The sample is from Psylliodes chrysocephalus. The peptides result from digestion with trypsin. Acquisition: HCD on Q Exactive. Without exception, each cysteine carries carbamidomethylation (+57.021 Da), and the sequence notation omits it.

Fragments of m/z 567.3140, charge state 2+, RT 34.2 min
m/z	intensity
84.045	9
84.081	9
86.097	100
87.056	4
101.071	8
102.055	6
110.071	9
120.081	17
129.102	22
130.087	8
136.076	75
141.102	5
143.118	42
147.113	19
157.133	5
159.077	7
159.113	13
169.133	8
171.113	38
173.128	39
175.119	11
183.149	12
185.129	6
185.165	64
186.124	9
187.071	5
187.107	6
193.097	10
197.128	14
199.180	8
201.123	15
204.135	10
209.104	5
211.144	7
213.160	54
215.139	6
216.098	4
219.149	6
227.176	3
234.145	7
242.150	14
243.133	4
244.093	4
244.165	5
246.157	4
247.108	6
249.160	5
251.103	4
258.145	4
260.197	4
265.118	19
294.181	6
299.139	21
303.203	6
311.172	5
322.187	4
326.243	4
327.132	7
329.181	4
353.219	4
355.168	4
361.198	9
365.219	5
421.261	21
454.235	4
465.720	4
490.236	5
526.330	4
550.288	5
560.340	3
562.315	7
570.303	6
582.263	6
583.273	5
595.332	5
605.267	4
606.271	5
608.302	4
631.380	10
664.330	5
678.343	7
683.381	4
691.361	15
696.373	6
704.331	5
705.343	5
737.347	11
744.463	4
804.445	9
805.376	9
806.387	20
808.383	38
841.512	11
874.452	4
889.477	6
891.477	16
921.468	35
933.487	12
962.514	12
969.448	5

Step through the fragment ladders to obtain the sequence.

Precursor (2+) at m/z 567.3140: neutral mass 1132.613 Da.

Starting from water plus a proton (19.018), the y series reads from the C-terminus:
y1 147.113: +128.095 = K
y2 294.181: +147.068 = F
y3 365.219: +71.038 = A
y5 608.302: +243.083 = a mass that would fit D + Q, or E + N, or G + W
y6 737.347: +129.045 = E
y7 808.383: +71.036 = A
y8 921.468: +113.085 = L/I
What is left from the last y ion to MH+: 212.15 = a mass that would fit L/I + V

Take a proton (1.007) as the start and read the b series from the N-terminus:
b2 213.160: +212.153 = a mass that would fit L/I + V
b3 326.243: +113.083 = L/I

Partial sequence: [212.153 Da]LAE[243.083 Da]AFK. Read L as L or I.

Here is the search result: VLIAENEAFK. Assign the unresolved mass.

212.153: VL, 212.152 by calculation
243.083: NE, 243.086 by calculation
The whole peptide comes to 1132.613 Da, against 1132.613 measured.

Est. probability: 99%
Matched peaks: L/I immonium at 86.097, a2 at 185.165, b2 at 213.160, y7 at 808.383, y8 at 921.468, y1-H2O at 129.102, y1 at 147.113, F immonium at 120.081, y6 at 737.347, K-NH3 immonium at 84.081, E-H2O immonium at 84.045, y1-NH3 at 130.087, y2 at 294.181, E immonium at 102.055, y3 at 365.219, y5 at 608.302, b3 at 326.243, N immonium at 87.056